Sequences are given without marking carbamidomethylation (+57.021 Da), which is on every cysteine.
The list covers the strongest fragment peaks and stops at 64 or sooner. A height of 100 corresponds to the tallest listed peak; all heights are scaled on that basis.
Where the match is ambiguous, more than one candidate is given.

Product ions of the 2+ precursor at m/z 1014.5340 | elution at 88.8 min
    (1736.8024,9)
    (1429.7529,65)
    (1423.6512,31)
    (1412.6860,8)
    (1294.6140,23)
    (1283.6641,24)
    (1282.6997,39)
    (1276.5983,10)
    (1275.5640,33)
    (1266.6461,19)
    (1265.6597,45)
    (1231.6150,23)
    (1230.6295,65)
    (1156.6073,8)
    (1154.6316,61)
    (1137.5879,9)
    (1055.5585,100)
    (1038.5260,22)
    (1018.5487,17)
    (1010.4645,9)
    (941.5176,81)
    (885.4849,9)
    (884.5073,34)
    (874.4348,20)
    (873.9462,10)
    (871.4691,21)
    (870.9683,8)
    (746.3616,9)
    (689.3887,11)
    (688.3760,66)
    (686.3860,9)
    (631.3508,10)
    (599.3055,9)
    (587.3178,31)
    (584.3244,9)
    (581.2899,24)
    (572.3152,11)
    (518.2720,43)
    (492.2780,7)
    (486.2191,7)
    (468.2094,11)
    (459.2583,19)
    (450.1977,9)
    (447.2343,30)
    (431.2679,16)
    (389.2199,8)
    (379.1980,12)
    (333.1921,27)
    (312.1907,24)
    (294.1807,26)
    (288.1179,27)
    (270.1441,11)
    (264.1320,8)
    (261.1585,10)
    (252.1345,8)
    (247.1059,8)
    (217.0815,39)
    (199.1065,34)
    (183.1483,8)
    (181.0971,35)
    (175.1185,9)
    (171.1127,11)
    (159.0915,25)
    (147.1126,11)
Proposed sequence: SEAPTLFQVNGPVGLANWK [0.99]
Elemental formula: C93H142N24O27
Precursor mass error: +2.9 ppm
Annotation:
y(1)	147.1126
y(2)	333.1921
y(3)	447.2343
y(4)	518.2720
y(5)	631.3508
y(6)	688.3760
y(8)	884.5073
y(9)	941.5176
y(10)	1055.5585
y(11)	1154.6316
y(12)	1282.6997
y(13)	1429.7529
y(16)++	870.9683
b(2)	217.0815
b(3)	288.1179
b(5)	486.2191
b(6)	599.3055
b(7)	746.3616
b(8)	874.4348
y(10)-NH3	1038.5260
y(11)-NH3	1137.5879
y(12)-NH3	1265.6597
b(5)-H2O	468.2094
b(6)-H2O	581.2899
internal GL	171.1127
internal PT-H2O	181.0971
internal PT	199.1065
internal APT-H2O	252.1345
internal LF	261.1585
internal APT	270.1441
internal PTL-H2O	294.1807
internal PTL	312.1907
internal LFQ	389.2199
internal PTLF	459.2583
internal PTLFQ	587.3178
internal PTLFQV	686.3860
Imm-W	159.0915

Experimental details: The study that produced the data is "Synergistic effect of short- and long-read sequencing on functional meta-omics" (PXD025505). The sample: organism: human gut metagenome; material: feces; clinical group: healthy; extract: protein fraction from sequential DNA/RNA/protein extraction, in-gel tryptic digest. The protease here was trypsin. Instrument | Q Exactive HF.